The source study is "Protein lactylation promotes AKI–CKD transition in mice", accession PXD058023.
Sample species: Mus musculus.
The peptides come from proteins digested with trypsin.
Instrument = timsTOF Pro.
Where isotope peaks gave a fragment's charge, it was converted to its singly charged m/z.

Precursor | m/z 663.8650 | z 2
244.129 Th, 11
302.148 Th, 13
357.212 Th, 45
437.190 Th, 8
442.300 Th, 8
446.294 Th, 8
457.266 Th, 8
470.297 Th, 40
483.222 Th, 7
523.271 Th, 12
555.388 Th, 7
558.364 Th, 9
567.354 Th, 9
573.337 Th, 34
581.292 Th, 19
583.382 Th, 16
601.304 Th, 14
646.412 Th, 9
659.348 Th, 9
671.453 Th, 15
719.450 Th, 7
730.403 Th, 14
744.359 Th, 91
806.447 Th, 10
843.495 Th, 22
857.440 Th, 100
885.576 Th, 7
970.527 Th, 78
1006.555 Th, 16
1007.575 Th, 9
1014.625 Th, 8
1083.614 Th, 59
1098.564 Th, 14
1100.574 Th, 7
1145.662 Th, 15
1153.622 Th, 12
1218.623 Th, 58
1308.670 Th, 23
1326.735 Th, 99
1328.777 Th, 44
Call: GK[Carboxymethyl]LLIYTEFGK
Confidence: 70%
Precursor neutral mass: 1325.715 Da
Fragment annotation: 857.440 y7+, 1326.735 precursor+, 744.359 y6+, 970.527 y8+, 1083.614 y9+, 357.212 b3+, 470.297 b4+, 581.292 y5+, 583.382 b5+, 244.129 b2+, 442.300 a4+, 555.388 a5+